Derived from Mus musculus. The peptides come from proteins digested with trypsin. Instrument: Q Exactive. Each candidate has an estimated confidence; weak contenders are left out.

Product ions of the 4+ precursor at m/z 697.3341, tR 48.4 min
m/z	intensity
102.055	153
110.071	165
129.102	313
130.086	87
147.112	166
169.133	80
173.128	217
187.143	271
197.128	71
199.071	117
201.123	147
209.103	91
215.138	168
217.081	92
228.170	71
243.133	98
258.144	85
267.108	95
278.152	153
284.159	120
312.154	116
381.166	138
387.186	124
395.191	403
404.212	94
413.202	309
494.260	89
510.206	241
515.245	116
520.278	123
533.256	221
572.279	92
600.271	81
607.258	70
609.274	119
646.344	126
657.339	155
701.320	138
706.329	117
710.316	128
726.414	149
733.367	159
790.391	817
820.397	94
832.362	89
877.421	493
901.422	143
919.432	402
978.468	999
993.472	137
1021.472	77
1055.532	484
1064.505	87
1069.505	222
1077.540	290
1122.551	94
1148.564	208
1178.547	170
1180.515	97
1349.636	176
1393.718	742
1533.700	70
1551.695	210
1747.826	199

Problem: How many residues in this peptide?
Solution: 26 amino acid residues.

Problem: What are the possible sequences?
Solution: ESITVGWHEPVSN[+0.9840]GGSAVTGYHLEMK
Conf.: very likely, 95%

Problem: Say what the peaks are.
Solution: 147.112 [y1+ +K]; 278.152 [y2+ +M]; 520.278 [y4+ +LE]; 657.339 [y5+ +H]; 820.397 [y6+ +Y]; 877.421 [y7+ +G]; 978.468 [y8+ +T]; 1077.540 [y9+ +V]; 1148.564 [y10+ +A]; 1349.636 [y13+ +GGS]; 1747.826 [y17+]; 1178.547 [y22++]; 217.081 [b2+ +ES]; 1551.695 [b15+]; 129.102 [y1-H2O+]; 130.086 [y1-NH3+]; 199.071 [b2-H2O+]; 312.154 [b3-H2O+]; 413.202 [b4-H2O+]; 1021.472 [b9-H2O+]; 1533.700 [b15-H2O+]; 102.055 [a1+]; 258.144 [internal TVG]; 284.159 [internal PVS]; 381.166 [internal GWH]; 510.206 [internal GWHE]; 110.071 [immonium H]

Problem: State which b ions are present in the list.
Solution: b2 and b15.

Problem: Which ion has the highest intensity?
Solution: m/z 978.468 = y8+; the last 8 residues (TGYHLEMK), charge 1+.

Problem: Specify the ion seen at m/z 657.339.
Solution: Peak at m/z 657.339, assigned y5+: the last 5 residues (HLEMK), charge 1+.

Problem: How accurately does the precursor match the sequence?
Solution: Calculation gives m/z 697.3327, hence an error of +2.0 ppm.